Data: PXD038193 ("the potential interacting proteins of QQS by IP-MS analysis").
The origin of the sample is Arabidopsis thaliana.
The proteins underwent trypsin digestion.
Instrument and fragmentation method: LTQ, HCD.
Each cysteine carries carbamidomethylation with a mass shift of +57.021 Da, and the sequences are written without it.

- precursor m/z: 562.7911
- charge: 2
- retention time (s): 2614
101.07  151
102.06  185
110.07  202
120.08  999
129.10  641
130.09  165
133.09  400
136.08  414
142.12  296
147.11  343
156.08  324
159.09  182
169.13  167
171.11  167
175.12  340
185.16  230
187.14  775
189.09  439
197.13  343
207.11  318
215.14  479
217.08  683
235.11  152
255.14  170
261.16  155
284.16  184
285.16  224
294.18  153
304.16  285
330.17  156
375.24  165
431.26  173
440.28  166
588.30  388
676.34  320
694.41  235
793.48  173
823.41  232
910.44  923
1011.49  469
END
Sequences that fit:
* ITSFDWSLR [99%]
Mods: none
Molecular formula: C52H77N13O15
Precursor error: +1.3 ppm
Intensity explained: 49%
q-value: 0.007
Precursor neutral mass: 1123.568 Da
Assigned peaks: 120.08 (imm(F)), 159.09 (imm(W)), 175.12 (y1+), 187.14 (a2+), 189.09 (internal TS), 197.13 (b2-H2O+), 207.11 (internal SF-CO), 215.14 (b2+), 235.11 (internal SF), 284.16 (b3-H2O+), 375.24 (y3+), 676.34 (y5+), 823.41 (y6+), 910.44 (y7+), 1011.49 (y8+)